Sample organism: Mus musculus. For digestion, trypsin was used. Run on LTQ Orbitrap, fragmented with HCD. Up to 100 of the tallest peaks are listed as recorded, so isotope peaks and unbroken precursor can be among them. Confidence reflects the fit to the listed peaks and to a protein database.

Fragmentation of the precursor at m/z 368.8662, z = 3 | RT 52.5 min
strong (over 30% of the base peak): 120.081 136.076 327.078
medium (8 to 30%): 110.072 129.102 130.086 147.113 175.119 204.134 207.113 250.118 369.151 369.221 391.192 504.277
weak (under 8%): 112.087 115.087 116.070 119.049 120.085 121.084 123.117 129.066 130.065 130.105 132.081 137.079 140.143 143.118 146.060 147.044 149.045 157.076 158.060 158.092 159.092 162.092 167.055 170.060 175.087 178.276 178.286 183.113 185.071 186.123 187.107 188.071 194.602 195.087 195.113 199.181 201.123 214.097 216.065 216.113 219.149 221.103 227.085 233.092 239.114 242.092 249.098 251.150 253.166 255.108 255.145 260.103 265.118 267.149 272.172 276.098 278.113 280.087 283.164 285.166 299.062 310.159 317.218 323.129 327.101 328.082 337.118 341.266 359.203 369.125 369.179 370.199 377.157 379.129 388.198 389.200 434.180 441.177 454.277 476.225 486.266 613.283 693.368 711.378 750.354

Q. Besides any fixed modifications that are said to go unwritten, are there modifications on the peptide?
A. Modifications to report: none.

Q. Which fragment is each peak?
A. immonium F at 120.081 | y1-H2O at 129.102 | immonium H at 110.072 | y1 at 147.113 | y1-NH3 at 130.086 | y6 at 711.378 | immonium F iso1 at 121.084 | a2 at 267.149 | y3 at 317.218 | y4 at 454.277 | y5-NH3²⁺ at 283.164 | y6-H2O at 693.368 | y1-H2O iso1 at 130.105

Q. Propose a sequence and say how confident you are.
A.
#1 FFVEQHGLK: 0.85
#2 FFVEQHLGK: 0.10
The peaks leave doubt about the order of one residue pair.